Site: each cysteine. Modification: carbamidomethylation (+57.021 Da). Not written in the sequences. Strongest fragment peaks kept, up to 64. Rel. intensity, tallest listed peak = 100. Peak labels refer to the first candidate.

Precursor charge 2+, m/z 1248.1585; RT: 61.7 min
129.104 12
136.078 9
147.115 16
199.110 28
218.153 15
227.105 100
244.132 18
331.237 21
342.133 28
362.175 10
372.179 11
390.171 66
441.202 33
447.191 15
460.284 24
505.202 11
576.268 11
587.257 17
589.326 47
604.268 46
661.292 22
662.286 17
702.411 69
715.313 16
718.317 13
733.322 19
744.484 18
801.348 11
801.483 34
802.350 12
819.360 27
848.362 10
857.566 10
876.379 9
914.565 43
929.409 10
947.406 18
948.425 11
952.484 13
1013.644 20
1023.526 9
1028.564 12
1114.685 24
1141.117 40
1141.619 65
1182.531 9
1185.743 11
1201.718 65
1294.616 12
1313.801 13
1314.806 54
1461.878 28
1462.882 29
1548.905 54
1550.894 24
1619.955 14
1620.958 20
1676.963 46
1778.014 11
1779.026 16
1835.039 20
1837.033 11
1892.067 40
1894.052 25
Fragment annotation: 147.12 (y1+), 218.15 (y2+), 331.24 (y3+), 460.28 (y4+), 589.33 (y5+), 702.41 (y6+), 801.48 (y7+), 914.57 (y8+), 1013.64 (y9+), 1114.69 (y10+), 1201.72 (y11+), 1314.81 (y12+), 1461.88 (y13+), 1548.91 (y14+), 1619.96 (y15+), 1676.96 (y16+), 1778.01 (y17+), 1835.04 (y18+), 1892.07 (y19+), 1141.12 (y22++), 441.20 (b4+), 604.27 (b5+), 661.29 (b6+), 718.32 (b7+), 819.36 (b8+), 876.38 (b9+), 1294.62 (b13+), 129.10 (y1-H2O+), 801.35 (b8-H2O+), 929.41 (b10-H2O+), 199.11 (internal PE-CO), 227.11 (internal PE), 342.13 (internal DPE), 372.18 (internal IEE), 390.17 (internal PEY), 447.19 (internal PEYG), 505.20 (internal DPEY), 136.08 (Y immonium), 1141.62 (y22++ iso1), 1462.88 (y13+ iso1), 1620.96 (y15+ iso1), 1779.03 (y17+ iso1)
Putative peptide: VDPEYGGTGASFLSTVLVIEELAK - 99%
Modifications: none | Elemental formula: C113H179N25O38 | Calculated mass: 2494.2843 Da | Error: +7.3 ppm | Matched intensity: 80% | Backbone bonds with an ion: 21 of 23 | Source protein: Short/branched chain specific acyl-CoA dehydrogenase, mitochondrial (ACADSB, P45954) | Location: 107-130 | Species: Homo sapiens | Neutral mass: 2494.302 Da

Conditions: Source organism: Homo sapiens. Precursors were fragmented using HCD.